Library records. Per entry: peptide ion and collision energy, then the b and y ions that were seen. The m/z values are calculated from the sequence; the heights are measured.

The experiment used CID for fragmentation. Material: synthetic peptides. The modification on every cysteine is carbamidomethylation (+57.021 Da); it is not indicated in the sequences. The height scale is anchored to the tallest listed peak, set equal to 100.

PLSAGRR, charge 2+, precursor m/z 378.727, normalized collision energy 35
"175.119","100" = y1|"211.144","13" = b2|"230.143","3" = y4++|"273.659","6" = y5++|"298.176","7" = b3|
"330.201","13" = y6++|"331.220","3" = y2|"369.213","85" = b4|"388.242","6" = y3|"426.235","2" = b5|
"459.279","3" = y4|"546.311","21" = y5|"582.336","10" = b6|"659.395","3" = y6

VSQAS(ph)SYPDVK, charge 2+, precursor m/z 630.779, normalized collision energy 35
"246.181","7" = y2|"315.166","3" = b3|"354.682","1" = y6++|"361.208","2" = y3|"386.203","4" = b4|
"438.181","2" = y7++|"458.261","21" = y4|"473.700","3" = y8++|"537.729","11" = y9++|"553.202","2" = b5|
"581.245","100" = y10++|"621.324","46" = y5|"708.356","1" = y6|"803.297","4" = b7|"875.355","4" = y7|
"946.392","3" = y8|"1015.377","5" = b9|"1114.445","4" = b10

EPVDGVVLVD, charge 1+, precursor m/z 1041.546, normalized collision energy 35
"441.198","3" = b4|"498.219","7" = b5|"597.288","21" = b6|"696.356","30" = b7|"716.383","2" = y7|
"809.440","56" = b8|"908.509","100" = b9

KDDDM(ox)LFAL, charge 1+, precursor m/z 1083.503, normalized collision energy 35
"359.156","2" = b3|"463.292","1" = y4|"474.183","11" = b4|"610.327","6" = y5|"621.218","4" = b5|
"725.354","2" = y6|"734.303","19" = b6|"881.371","59" = b7|"952.408","100" = b8|"955.408","1" = y8

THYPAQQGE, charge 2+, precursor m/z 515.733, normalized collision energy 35
"148.060","3" = y1|"205.082","27" = y2|"239.114","5" = b2|"285.637","2" = b5++|"333.140","32" = y3|
"349.666","1" = b6++|"402.177","24" = b3|"413.696","28" = b7++|"442.206","43" = b8++|"461.199","20" = y4|
"465.209","1" = y8++|"499.230","19" = b4|"532.236","3" = y5|"570.267","25" = b5|"629.289","22" = y6|
"698.326","78" = b6|"792.352","9" = y7|"826.384","100" = b7|"883.406","22" = b8|"929.411","3" = y8

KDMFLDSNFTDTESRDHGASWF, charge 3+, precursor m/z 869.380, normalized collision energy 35
"352.166","5" = y2|"375.170","3" = b3|"439.198","1" = y3|"522.238","4" = b4|"531.741","3" = y9++|
"549.750","2" = b9++|"567.256","2" = y5|"596.263","1" = y10++|"600.274","1" = b10++|"635.322","8" = b5|
"646.786","10" = y11++|"704.315","12" = y6|"708.311","3" = b12++|"750.349","17" = b6|"754.824","5" = y13++|
"772.832","1" = b13++|"816.348","2" = b14++|"819.342","4" = y7|"828.358","5" = y14++|"837.381","6" = b7|
"885.379","5" = y15++|"894.399","7" = b15++|"928.895","55" = y16++|"951.424","15" = b8|"975.443","3" = y8|
"986.409","39" = y17++|"1020.442","49" = b17++|"1042.951","42" = y18++|"1048.953","15" = b18++|"1062.475","10" = y9|
"1084.471","50" = b19++|"1098.492","4" = b9|"1116.485","37" = y19++|"1127.987","39" = b20++|"1182.005","50" = y20++|
"1191.518","4" = y10|"1199.540","2" = b10|"1221.027","7" = b21++|"1239.519","100" = y21++|"1292.565","6" = y11|
"1314.567","11" = b11|"1407.592","4" = y12|"1508.640","2" = y13|"1544.657","2" = b13

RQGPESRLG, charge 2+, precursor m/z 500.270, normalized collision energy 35
"285.167","15" = b2|"328.162","8" = b6++|"342.188","12" = b3|"345.224","8" = y3|"422.220","8" = y8++|
"432.257","100" = y4|"439.241","4" = b4|"462.754","12" = b8++|"568.284","81" = b5|"655.316","23" = b6|
"658.352","15" = y6|"715.373","62" = y7|"843.432","58" = y8

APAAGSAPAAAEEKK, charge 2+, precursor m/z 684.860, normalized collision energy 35
"240.134","10" = b3|"275.208","4" = y2|"311.171","13" = b4|"368.193","7" = b5|"404.250","6" = y3|
"455.225","7" = b6|"457.751","1" = y9++|"526.262","22" = b7|"529.777","5" = y11++|"533.293","7" = y4|
"565.296","18" = y12++|"600.815","17" = y13++|"604.330","7" = y5|"611.807","4" = b14++|"623.315","5" = b8|
"649.341","45" = y14++|"675.367","72" = y6|"694.352","2" = b9|"746.404","3" = y7|"765.389","3" = b10|
"836.426","4" = b11|"843.457","100" = y8|"914.494","29" = y9|"965.469","4" = b12|"1001.526","19" = y10|
"1058.548","47" = y11|"1094.511","9" = b13|"1129.585","15" = y12|"1200.622","14" = y13|"1222.606","8" = b14